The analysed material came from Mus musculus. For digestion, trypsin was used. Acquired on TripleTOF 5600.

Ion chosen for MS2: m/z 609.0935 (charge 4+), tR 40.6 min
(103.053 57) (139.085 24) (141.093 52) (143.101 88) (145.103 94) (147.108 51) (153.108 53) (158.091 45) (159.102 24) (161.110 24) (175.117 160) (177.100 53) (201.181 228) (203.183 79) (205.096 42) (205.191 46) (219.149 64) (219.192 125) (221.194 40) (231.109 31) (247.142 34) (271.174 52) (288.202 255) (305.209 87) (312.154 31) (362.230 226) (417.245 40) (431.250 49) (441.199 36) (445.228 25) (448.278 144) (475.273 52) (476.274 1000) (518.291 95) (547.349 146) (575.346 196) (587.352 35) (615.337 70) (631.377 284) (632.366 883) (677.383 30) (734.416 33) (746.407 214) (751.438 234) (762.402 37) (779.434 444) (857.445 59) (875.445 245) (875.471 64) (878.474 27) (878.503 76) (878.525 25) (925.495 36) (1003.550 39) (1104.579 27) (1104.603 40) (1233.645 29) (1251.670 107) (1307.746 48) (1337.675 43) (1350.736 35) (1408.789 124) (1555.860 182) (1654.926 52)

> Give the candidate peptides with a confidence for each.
{"(+304.21)-GNVGFVFTK(+304.21)EDLTEIR": 0.99}

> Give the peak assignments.
476.274  b2+
632.366  b4+
779.434  b5+
631.377  y5+
288.202  y2+
875.445  y7+
751.438  a5+
362.230  b1+
746.407  y6+
575.346  b3+
1555.860  y10+
175.117  y1+
547.349  a3+
448.278  a2+
1408.789  y9+
518.291  y4+
305.209  intact tag
878.503  b6+
615.337  b4-NH3+
219.149  int. FV-CO
857.445  y7-H2O+
177.100  int. GF-CO
1654.926  y11+
271.174  y2-NH3+
1307.746  y8+
158.091  y1-NH3+
205.096  int. GF
417.245  y3+
762.402  b5-NH3+
247.142  int. FV

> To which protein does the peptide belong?
Large ribosomal subunit protein uL10 (Rplp0, P14869), residues 84 to 99.

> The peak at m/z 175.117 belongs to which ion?
The signal at m/z 175.117 is annotated y1+: the last residue (R), charge 1+.